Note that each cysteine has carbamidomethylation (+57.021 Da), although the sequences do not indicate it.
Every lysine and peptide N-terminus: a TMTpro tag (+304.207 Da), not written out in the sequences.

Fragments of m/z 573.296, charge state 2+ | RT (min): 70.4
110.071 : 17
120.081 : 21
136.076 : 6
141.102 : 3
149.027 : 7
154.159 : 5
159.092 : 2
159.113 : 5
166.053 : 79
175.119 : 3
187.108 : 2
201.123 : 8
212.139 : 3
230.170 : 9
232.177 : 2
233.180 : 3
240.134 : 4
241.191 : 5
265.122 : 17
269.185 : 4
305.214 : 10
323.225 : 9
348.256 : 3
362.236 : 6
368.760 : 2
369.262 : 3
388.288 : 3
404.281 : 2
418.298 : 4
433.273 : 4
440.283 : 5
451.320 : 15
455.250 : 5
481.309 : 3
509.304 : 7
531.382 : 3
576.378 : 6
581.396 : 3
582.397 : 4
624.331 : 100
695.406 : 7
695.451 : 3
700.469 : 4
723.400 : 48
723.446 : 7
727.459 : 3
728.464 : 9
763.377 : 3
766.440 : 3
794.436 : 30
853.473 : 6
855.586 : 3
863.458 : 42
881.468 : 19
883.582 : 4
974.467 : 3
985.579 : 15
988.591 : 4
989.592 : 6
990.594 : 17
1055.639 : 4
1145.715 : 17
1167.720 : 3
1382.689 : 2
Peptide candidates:
* GFDVASVM(+15.99), probability 99%
Mods: oxidation on M8
Elemental formula: C44[13C]7H81N9[15N]2O16S
Intensity explained: 62%
Backbone bonds with an ion: 7 of 7
Source protein: Dihydrolipoyllysine-residue acetyltransferase component of pyruvate dehydrogenase complex, mitochondrial (Dlat, P08461)
Observed mass: 1144.577 Da
Termini: one end was not made by the enzyme
Order not shown by the fragments: none
Annotation: b(3) (624.331), y(1) (166.053), b(4) (723.400), b(6)-H2O (863.458), b(5) (794.436), imm F (120.081), b(6) (881.468), y(2) (265.122), whole tag (305.214), y(2)-CH4SO (201.123), b(2) (509.304), a(4) (695.406), a(6) (853.473), b(1) (362.236), internal SV-CO (159.113), a(5) (766.440), a(2) (481.309), internal SV (187.108)

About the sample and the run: The sample comes from Rattus norvegicus. The sample: material: hippocampus; time: young adult (8 weeks old at start); tmt mix: ethanol gavage and water gavage rats; fraction: 21. Digestion of the proteins employed trypsin. Data were collected on Q Exactive HF.